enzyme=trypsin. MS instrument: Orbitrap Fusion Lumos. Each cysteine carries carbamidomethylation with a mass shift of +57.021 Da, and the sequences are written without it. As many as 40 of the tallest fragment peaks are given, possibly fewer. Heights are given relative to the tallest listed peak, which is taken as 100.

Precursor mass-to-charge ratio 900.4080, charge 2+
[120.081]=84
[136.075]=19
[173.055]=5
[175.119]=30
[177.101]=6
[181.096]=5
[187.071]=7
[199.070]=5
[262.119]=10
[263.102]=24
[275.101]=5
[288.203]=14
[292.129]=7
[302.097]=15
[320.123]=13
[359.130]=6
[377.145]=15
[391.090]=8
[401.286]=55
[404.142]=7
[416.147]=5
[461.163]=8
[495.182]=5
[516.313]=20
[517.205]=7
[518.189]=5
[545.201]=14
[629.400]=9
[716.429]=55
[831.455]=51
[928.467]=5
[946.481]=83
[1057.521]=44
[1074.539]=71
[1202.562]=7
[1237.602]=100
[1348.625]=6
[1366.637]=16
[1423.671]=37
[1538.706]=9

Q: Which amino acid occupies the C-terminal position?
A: R, that is, arginine.

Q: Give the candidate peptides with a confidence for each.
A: GGFDGEYQDDSLDLLR
Match probability: 0.99

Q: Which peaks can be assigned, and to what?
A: immonium F 120.081, immonium Y 136.075, internal-DG 173.055, y_1 175.119, internal-GE 187.071, b_3 262.119, internal-FD 263.102, y_2 288.203, internal-YQ 292.129, internal-DGE 302.097, internal-GFD 320.123, b_4-H2O 359.130, b_4 377.145, y_3 401.286, y_4 516.313, b_6-H2O 545.201, y_5 629.400, y_6 716.429, y_7 831.455, y_8-H2O 928.467, y_8 946.481, y_9-NH3 1057.521, y_9 1074.539, y_10 1237.602, y_11-H2O 1348.625, y_11 1366.637, y_12 1423.671, y_13 1538.706

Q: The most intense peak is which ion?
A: mz=1237.602; ion=y_10; description=the last 10 residues (YQDDSLDLLR), charge 1+